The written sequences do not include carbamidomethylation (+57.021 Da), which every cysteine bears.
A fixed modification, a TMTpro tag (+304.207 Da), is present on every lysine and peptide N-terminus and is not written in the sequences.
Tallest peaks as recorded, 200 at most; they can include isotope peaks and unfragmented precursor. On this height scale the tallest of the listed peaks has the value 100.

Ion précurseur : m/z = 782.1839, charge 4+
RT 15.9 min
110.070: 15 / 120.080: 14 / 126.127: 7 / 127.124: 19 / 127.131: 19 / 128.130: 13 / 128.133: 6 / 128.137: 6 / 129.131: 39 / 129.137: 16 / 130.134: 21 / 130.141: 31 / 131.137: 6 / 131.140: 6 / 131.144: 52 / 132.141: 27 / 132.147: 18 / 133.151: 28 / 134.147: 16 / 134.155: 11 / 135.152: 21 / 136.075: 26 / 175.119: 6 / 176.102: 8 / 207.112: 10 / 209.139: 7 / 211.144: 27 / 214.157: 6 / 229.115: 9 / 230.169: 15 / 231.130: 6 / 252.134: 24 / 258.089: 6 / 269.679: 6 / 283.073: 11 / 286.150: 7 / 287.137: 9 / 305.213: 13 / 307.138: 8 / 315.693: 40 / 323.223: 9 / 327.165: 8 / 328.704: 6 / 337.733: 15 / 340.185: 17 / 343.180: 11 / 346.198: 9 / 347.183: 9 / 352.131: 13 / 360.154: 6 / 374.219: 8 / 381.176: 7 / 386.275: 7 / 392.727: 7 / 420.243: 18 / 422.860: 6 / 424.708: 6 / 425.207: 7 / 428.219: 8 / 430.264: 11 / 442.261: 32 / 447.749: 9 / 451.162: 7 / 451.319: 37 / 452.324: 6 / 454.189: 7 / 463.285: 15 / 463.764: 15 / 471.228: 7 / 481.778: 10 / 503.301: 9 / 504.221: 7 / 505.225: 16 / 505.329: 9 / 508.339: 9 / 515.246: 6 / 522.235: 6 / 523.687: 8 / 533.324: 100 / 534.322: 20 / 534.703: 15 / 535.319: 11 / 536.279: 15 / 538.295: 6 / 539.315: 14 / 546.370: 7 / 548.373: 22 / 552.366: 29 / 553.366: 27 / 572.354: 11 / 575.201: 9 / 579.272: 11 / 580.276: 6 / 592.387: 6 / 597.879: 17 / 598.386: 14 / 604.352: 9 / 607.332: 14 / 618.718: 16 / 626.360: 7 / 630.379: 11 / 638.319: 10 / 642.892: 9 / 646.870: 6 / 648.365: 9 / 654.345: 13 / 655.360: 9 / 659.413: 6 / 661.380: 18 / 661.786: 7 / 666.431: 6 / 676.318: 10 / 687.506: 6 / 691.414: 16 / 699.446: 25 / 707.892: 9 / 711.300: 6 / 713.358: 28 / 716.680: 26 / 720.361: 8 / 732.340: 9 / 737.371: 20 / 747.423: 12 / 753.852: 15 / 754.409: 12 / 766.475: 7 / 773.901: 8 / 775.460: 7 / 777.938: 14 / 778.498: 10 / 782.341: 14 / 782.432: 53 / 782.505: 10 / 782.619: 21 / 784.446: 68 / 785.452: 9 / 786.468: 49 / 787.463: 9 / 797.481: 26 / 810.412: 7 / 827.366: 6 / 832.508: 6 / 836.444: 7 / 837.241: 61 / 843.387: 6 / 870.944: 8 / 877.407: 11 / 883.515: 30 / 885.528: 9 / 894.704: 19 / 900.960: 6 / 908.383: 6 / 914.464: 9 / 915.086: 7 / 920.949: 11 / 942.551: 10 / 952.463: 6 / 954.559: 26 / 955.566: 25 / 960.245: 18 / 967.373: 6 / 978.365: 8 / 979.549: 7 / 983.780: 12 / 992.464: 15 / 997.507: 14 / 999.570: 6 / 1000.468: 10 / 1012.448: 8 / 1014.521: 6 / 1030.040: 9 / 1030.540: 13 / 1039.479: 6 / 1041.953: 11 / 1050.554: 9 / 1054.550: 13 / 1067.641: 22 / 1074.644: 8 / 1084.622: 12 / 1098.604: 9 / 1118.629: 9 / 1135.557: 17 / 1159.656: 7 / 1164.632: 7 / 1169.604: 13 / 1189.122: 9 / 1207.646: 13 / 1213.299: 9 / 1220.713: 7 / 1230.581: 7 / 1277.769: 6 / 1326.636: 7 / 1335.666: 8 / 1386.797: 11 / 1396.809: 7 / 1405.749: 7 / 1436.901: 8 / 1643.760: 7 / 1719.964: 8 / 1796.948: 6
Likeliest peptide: DLPPGVALPLESNLAFMNGVSFTK
Confidence: very high, 99%
Formula: C131[13C]14H231N29[15N]4O40S
Precursor mass error: -2.0 ppm
Explained intensity: 36%
Source protein: Iron-sulfur cluster assembly factor IBA57, mitochondrial (IBA57, Q5T440)
Observed mass: 3124.706 Da
Ions assigned: 120.080 -> F immonium, 126.127 -> reporter ion, 127.124 -> reporter ion, 127.131 -> reporter ion, 128.130 -> reporter ion, 128.133 -> reporter ion, 128.137 -> reporter ion, 129.131 -> reporter ion, 129.137 -> reporter ion, 130.134 -> reporter ion, 130.141 -> reporter ion, 131.137 -> reporter ion, 131.140 -> reporter ion, 131.144 -> reporter ion, 132.141 -> reporter ion, 132.147 -> reporter ion, 133.151 -> reporter ion, 134.147 -> reporter ion, 134.155 -> reporter ion, 135.152 -> reporter ion, 252.134 -> int(PPG), 305.213 -> whole tag, 340.185 -> int(PLE), 420.243 -> b1, 451.319 -> y1, 452.324 -> y1 isotope, 505.329 -> a2, 533.324 -> b2, 535.319 -> int(PPGVAL), 552.366 -> y2, 630.379 -> b3, 654.345 -> int(PLESNL), 699.446 -> y3, 777.938 -> precursor-NH3++++, 784.446 -> b5, 785.452 -> b5 isotope, 786.468 -> y4, 883.515 -> b6, 885.528 -> y5, 942.551 -> y6, 954.559 -> b7, 955.566 -> b7 isotope, 1030.040 -> y16++, 1030.540 -> y16++ isotope, 1067.641 -> b8, 1277.769 -> b10, 1405.749 -> y10

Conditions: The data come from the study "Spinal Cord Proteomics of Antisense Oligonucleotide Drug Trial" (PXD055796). Organism of origin: Homo sapiens. Sample conditions: run type: fraction series; material: spinal cord tissue; extract: high-pH reversed-phase peptide fraction; fraction: 23. Protease used: trypsin. Instrument = Orbitrap Astral; fragmentation = HCD.